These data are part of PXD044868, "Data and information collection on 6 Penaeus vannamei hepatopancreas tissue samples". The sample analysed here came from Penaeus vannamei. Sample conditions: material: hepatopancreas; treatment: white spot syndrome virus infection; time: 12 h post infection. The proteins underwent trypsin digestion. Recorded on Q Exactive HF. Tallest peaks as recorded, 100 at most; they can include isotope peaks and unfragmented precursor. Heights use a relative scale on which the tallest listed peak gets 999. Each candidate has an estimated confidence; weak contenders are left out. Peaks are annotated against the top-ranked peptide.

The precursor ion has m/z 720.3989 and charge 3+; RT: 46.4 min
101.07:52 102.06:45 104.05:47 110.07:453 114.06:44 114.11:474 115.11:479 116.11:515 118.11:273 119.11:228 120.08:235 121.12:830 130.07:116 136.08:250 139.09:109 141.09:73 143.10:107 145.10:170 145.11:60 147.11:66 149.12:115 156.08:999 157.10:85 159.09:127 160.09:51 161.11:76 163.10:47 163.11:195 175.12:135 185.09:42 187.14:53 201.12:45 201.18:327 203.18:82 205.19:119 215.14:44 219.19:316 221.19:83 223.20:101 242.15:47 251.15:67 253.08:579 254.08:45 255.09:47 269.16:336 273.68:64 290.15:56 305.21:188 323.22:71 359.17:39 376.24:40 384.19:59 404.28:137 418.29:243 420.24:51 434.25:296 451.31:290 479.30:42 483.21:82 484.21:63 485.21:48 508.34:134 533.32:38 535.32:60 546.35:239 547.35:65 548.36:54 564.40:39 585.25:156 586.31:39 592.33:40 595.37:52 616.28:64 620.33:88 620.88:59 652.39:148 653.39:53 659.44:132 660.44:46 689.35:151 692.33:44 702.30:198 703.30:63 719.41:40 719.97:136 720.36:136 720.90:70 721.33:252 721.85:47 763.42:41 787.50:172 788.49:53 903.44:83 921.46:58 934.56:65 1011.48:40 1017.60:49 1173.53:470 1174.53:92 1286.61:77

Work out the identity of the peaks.
y1 +K(itraq8) 451.31, y2 +G 508.34, y3 +S 595.37, y4 +G 652.39, y7 +DDE 1011.48, b1 +(itraq8)-I 418.29, b2 +Q 546.35, b3 +I 659.44, b4 +Q 787.50, b5 +F 934.56, y5-18 763.42, b6-18 1017.60, imm(Q) 101.07, imm(E) 102.06, cleaved tag 305.21, tag reporter 114.11, tag reporter 115.11, tag reporter 116.11, tag reporter 118.11, tag reporter 119.11, tag reporter 121.12, b2 iso1 547.35, y4 iso1 653.39, b3 iso1 660.44, b4 iso1 788.49

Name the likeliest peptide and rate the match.
(itraq8)-IQIQFTLDDEGSGK(itraq8) (very strong)

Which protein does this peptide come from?
Phosphodiesterase (C7M84_021677, A0A3R7PVM1), residues 526 to 539.

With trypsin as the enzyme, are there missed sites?
Count: 0.